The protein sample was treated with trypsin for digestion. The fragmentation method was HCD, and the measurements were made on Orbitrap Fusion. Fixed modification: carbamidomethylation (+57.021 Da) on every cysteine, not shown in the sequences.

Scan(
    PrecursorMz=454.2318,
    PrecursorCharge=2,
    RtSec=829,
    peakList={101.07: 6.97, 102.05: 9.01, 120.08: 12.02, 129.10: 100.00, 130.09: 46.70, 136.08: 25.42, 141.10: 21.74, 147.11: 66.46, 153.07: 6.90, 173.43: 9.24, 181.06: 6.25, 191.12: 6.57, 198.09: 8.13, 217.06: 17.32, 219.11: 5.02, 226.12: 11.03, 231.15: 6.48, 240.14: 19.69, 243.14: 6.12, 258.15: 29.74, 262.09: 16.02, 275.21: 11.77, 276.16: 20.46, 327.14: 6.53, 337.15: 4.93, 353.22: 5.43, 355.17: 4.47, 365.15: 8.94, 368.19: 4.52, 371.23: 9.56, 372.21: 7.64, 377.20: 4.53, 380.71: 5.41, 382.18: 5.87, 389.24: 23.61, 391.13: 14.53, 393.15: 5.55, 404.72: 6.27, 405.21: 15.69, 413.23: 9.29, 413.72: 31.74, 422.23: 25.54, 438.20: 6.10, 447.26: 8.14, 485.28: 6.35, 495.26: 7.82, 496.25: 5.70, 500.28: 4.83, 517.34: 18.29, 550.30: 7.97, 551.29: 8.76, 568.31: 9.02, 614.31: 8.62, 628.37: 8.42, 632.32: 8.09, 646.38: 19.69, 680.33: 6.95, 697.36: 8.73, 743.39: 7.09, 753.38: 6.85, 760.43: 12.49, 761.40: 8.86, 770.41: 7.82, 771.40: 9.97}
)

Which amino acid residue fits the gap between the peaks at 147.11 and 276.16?
The residue matching the gap of 129.05 is glutamate (E), residue mass 129.04.

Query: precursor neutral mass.
Result 906.449 Da; calc: (m/z − 1.00728) × 2.

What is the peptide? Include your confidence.
M[Oxidation]NEKLEK
Reliability: 0.99

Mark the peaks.
147.11 [y1] | 276.16 [y2] | 389.24 [y3] | 517.34 [y4] | 646.38 [y5] | 760.43 [y6] | 380.71 [y6^2] | 262.09 [b2] | 391.13 [b3] | 632.32 [b5] | 129.10 [y1-H2O] | 130.09 [y1-NH3] | 258.15 [y2-H2O] | 371.23 [y3-H2O] | 628.37 [y5-H2O] | 743.39 [y6-NH3] | 372.21 [y6-NH3^2] | 198.09 [b2-CH4SO] | 568.31 [b5-CH4SO] | 697.36 [b6-CH4SO] | 422.23 [parent-CH4SO^2] | 485.28 [int. NEKL] | 102.05 [immonium E]

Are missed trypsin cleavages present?
The chain stayed uncut after K4, which makes 1.

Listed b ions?
b2, b3 and b5.

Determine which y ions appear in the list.
y1, y2, y3, y4, y5 and y6.

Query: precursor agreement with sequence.
Since the calculated m/z is 454.2313, the error works out to +1.1 ppm.